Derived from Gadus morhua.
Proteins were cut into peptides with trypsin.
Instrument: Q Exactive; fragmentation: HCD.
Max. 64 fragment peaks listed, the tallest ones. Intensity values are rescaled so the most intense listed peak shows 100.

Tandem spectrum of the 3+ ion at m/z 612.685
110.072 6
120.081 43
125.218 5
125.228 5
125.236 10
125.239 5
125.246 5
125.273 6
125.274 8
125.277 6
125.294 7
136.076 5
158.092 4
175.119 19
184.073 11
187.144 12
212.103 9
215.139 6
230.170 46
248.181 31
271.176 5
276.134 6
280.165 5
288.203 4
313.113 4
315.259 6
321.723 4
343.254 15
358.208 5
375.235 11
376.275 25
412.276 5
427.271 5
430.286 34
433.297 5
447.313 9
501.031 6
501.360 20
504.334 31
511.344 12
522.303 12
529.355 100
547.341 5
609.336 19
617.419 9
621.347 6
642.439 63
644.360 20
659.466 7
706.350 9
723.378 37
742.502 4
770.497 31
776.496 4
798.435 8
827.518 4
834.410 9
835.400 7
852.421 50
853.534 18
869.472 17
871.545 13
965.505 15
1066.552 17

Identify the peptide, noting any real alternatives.
(tmt)-ISVLQTLENSFSLR
Posterior probability: 0.99

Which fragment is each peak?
[(529.355, "b3"), (642.439, "b4"), (852.421, "y7"), (230.170, "cleaved tag"), (120.081, "immonium F"), (723.378, "y6"), (430.286, "b2"), (770.497, "b5"), (501.360, "a3"), (175.119, "y1"), (609.336, "y5"), (853.534, "b6-H2O"), (1066.552, "y9"), (965.505, "y8"), (343.254, "b1"), (871.545, "b6"), (187.144, "int(TL-CO)"), (522.303, "y4"), (511.344, "b3-H2O"), (375.235, "y3"), (834.410, "y7-H2O"), (706.350, "y6-NH3"), (835.400, "y7-NH3"), (215.139, "int(TL)"), (315.259, "a1"), (412.276, "b2-H2O"), (271.176, "y2-NH3"), (358.208, "y3-NH3"), (158.092, "y1-NH3"), (742.502, "a5"), (288.203, "y2")]

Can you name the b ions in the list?
b1, b2, b3, b4, b5 and b6.

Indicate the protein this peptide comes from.
NBAS subunit of NRZ tethering complex (nbas, A0A8C5BII3), residues 2110 to 2123.

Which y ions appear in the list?
y1, y2, y3, y4, y5, y6, y7, y8 and y9.